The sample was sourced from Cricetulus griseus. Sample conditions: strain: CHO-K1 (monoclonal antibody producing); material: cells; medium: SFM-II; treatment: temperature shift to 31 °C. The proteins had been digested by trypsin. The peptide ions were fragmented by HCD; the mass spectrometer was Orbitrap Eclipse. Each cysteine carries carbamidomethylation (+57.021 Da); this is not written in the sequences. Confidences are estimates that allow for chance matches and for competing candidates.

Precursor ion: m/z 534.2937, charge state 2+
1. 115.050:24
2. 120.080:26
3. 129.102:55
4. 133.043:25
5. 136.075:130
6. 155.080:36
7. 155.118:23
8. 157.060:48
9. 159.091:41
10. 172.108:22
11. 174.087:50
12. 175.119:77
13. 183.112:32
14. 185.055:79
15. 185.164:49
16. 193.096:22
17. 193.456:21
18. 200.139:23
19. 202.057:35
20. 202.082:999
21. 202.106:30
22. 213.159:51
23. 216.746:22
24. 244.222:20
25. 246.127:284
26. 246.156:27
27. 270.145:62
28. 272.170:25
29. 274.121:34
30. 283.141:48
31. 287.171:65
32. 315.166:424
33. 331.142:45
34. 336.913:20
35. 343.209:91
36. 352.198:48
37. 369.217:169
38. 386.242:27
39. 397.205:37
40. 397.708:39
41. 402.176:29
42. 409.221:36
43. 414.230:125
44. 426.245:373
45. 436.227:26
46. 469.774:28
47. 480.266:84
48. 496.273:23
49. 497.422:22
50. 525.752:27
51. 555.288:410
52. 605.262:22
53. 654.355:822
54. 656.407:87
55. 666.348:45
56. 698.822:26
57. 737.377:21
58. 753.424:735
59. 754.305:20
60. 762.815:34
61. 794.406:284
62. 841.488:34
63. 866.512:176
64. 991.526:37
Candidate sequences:
* SNIVVEGPPR	confident, 99%
Mods: none
Theoretical neutral mass: 1066.5771 Da
Intensity explained: 68%
Peak identities: {"y(1) +R": 175.119, "y(2) +P": 272.170, "y(4) +GP": 426.245, "y(5) +E": 555.288, "y(6) +V": 654.355, "y(7) +V": 753.424, "y(8) +I": 866.512, "b(2) +SN": 202.082, "b(3) +I": 315.166, "b(4) +V": 414.230, "y(3)-NH3": 352.198, "y(4)-NH3": 409.221, "b(2)-NH3": 185.055, "b(4)-NH3": 397.205, "b(5)-NH3": 496.273, "a(2)": 174.087, "a(3)": 287.171, "a(4)": 386.242, "GP internal": 155.080, "IV-CO internal": 185.164, "IV internal": 213.159}